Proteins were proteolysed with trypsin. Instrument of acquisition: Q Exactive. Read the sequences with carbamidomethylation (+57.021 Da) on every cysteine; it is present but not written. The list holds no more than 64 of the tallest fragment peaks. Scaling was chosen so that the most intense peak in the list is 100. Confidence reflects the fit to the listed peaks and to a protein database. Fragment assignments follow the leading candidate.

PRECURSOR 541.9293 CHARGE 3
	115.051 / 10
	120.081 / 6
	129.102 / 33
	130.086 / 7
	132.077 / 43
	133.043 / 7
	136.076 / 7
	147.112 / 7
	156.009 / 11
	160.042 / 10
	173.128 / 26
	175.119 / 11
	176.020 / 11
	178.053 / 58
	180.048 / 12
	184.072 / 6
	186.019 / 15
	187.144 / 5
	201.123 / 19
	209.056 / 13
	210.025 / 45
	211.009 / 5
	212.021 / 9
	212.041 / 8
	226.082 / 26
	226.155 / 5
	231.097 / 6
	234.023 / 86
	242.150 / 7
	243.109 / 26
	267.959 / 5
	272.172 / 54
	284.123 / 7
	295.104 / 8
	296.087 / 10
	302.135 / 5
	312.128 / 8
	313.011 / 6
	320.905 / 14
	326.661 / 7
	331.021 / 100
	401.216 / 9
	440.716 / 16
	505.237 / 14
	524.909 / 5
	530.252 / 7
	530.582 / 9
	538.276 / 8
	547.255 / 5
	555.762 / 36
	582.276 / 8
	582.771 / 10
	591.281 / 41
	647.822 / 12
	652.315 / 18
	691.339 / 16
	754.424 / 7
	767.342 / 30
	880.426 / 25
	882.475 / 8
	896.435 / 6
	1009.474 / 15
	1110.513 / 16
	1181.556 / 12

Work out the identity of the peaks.
ion	m/z
y1	175.119
b2-NH3	226.082
b2	243.109
y2	272.172
internal ATE-H2O	284.123
internal ATE	302.135
b3-H2O	312.128
y5^2	326.661
y3	401.216
y7^2	440.716
y8^2	505.237
y4	538.276
y9-NH3^2	547.255
y9^2	555.762
y10-H2O^2	582.276
y10-NH3^2	582.771
y10^2	591.281
y11^2	647.822
y5	652.315
y12^2	691.339
y6	767.342
y7	880.426
y8	1009.474
y9	1110.513
y10	1181.556

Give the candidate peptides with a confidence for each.
NQSLATEIDNHEPR
Match probability: 99%

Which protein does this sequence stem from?
Spectrin beta chain (beta-Spec, Q00963), residues 1529 to 1542; it is shared, with other genes numbering 1.

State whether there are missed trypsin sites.
Missed cleavages: none.

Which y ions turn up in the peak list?
y1, y2, y3, y4, y5, y6, y7, y8, y9, y10, y11 and y12.